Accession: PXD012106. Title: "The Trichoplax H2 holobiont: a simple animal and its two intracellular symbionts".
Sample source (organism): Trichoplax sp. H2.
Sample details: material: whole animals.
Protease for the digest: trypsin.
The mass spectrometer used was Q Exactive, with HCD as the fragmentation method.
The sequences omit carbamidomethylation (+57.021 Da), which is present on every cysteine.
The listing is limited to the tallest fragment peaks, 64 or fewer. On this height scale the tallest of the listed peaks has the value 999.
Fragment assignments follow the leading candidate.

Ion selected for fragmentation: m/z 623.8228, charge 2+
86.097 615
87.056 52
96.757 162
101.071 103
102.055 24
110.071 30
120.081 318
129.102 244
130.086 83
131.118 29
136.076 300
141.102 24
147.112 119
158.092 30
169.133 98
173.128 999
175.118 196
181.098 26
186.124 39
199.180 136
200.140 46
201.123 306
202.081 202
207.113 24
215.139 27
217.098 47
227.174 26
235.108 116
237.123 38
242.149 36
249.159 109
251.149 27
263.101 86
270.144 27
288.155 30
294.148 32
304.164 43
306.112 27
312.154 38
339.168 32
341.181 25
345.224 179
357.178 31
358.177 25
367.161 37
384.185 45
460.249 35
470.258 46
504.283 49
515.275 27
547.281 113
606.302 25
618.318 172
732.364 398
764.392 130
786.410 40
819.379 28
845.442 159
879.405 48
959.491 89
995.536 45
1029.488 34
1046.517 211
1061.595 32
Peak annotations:
y_1 +R	175.118
y_3 +GI	345.224
y_4 +D	460.249
y_5 +S	547.281
y_6 +A	618.318
y_7 +N	732.364
y_8 +L	845.442
y_9 +N	959.491
y_10 +S	1046.517
b_2 +SL	201.123
b_3 +S	288.155
b_5 +NL	515.275
y_1-NH3	158.092
y_10-NH3	1029.488
b_3-H2O	270.144
b_4-H2O	384.185
a_2	173.128
int(SN)	202.081
imm L/I	86.097
imm N	87.056
Interpretation: SLSNLNASDGIR
Assignment confidence: very high
Modifications: none | Chemical formula: C50H87N17O20 | Intensity explained: 56% | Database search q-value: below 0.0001 | Protein match: 15-hydroxyprostaglandin dehydrogenase [NAD(+)] (TRIADDRAFT_23425, B3RVY4) | Protein positions: 164-175 | Precursor neutral mass: 1245.631 Da